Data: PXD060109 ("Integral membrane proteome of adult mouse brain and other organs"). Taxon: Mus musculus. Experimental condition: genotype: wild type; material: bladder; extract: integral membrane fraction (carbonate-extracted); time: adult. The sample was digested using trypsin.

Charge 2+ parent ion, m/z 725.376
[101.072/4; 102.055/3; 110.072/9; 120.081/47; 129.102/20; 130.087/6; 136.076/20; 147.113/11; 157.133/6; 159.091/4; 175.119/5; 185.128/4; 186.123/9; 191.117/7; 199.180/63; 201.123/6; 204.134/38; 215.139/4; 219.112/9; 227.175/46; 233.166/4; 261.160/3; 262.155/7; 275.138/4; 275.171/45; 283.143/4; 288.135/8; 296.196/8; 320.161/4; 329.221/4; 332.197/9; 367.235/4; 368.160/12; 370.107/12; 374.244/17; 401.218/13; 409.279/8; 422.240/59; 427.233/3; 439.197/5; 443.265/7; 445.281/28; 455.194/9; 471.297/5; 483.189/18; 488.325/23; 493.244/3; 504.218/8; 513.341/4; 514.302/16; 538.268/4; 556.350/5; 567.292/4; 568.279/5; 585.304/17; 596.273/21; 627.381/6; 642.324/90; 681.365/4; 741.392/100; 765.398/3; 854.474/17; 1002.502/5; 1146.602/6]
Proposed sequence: LLFAC(+47.98)IVGYFAGK [0.90]
Calculated mass: 1448.7374 Da; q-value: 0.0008; Source protein: OCIA domain-containing protein 1 (Ociad1, Q9CRD0); Position in protein: 79-91; Taxon: Mus musculus; Neutral mass: 1448.737 Da; Order taken from the database: none
Peak annotations:
| m/z | ion |
|---|---|
| 120.08 | Imm-F |
| 129.10 | y1-H2O |
| 130.09 | y1-NH3 |
| 136.08 | Imm-Y |
| 147.11 | y1 |
| 186.12 | y2-H2O |
| 191.12 | internal FA-CO |
| 199.18 | a2 |
| 204.13 | y2 |
| 219.11 | internal FA |
| 227.18 | b2 |
| 233.17 | internal LF-CO |
| 261.16 | internal LF |
| 275.17 | y3 |
| 320.16 | internal VGY |
| 332.20 | internal LFA |
| 368.16 | internal GYF |
| 370.11 | internal FAC(+47.98) |
| 374.24 | b3 |
| 422.24 | y4 |
| 439.20 | internal GYFA |
| 445.28 | b4 |
| 483.19 | internal LFAC(+47.98) |
| 568.28 | y5-NH3 |
| 585.30 | y5 |
| 596.27 | b5 |
| 642.32 | y6 |
| 741.39 | y7 |
| 854.47 | y8 |